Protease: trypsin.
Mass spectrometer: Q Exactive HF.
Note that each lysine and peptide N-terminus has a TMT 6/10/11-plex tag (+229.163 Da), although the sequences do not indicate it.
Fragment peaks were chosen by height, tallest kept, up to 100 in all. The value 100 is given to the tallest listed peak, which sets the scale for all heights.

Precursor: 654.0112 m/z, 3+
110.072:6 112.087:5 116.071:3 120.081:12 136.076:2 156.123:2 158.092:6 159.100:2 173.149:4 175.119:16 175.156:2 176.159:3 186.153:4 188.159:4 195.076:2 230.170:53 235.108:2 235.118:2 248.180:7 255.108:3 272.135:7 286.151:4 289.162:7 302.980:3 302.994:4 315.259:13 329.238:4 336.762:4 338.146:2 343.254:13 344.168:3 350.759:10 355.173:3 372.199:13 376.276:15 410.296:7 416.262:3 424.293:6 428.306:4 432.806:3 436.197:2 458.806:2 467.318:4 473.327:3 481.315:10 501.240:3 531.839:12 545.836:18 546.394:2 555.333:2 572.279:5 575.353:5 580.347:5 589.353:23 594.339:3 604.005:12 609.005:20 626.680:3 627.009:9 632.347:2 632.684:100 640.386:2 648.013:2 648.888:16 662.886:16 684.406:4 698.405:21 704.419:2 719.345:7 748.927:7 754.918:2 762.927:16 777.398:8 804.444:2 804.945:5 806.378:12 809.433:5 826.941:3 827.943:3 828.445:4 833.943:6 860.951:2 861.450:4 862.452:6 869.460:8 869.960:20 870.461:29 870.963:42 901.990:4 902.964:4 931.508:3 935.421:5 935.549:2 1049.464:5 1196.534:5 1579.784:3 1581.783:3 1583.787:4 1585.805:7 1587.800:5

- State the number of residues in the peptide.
  Length: 12 residues.

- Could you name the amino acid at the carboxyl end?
  Arginine (R)

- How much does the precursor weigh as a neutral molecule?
  1959.012 Da; that is (m/z − 1.00728) times 3.

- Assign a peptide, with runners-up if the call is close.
  IKFNESFAEM(ox)NR - 99%

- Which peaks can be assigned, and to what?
  175.119: y(1), 289.162: y(2), 436.197: y(3), 343.254: b(1), 350.759: b(2) 2+, 424.293: b(3) 2+, 481.315: b(4) 2+, 545.836: b(5) 2+, 589.353: b(6) 2+, 662.886: b(7) 2+, 698.405: b(8) 2+, 762.927: b(9) 2+, 158.092: y(1)-NH3, 272.135: y(2)-NH3, 372.199: y(3)-CH4SO, 501.240: y(4)-CH4SO, 572.279: y(5)-CH4SO, 719.345: y(6)-CH4SO, 806.378: y(7)-CH4SO, 935.421: y(8)-CH4SO, 1049.464: y(9)-CH4SO, 1196.534: y(10)-CH4SO, 580.347: b(6)-H2O 2+, 315.259: a(1), 632.684: precursor-CH4SO 3+, 648.013: precursor-H2O 3+, 112.087: immonium R-NH3, 120.081: immonium F, 230.170: tag ion

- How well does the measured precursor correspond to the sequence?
  The computed m/z is 654.0169; the error is therefore -8.8 ppm.

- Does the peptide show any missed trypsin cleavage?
  The sequence shows 1: after K2.

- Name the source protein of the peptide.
  Cytochrome c oxidase subunit 4 isoform 1, mitochondrial (COX4I1, F6ZKC8), residues 240 to 251.